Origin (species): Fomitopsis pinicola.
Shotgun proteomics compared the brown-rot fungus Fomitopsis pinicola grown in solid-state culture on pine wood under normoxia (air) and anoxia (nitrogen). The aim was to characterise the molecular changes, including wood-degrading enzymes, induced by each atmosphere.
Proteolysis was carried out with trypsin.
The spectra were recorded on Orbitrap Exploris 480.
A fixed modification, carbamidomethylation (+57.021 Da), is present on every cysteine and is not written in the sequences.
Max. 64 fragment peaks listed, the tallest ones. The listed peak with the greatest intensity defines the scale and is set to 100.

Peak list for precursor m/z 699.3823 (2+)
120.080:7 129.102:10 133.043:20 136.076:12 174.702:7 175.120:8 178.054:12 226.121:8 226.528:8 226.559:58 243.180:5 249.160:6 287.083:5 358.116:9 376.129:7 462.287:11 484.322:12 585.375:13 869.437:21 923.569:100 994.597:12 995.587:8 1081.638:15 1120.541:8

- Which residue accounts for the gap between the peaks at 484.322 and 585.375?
  The difference is 101.053, which corresponds to threonine (T), residue mass 101.048.

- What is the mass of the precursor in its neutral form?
  With 1.00728 as the proton mass, (m/z − 1.00728) × 2 = 1396.750 Da.

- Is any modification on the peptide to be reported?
  None to report.

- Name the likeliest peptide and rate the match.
  VGCSAPQLTPVLR
Match confidence: very high
Other contenders: none close

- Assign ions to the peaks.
  129.102 -> a2+, 133.043 -> immonium C(cam), 175.120 -> y1+, 226.121 -> PQ internal, 376.129 -> GCSA internal, 462.287 -> y8++, 484.322 -> y4+, 585.375 -> y5+, 923.569 -> y8+, 994.597 -> y9+, 1081.638 -> y10+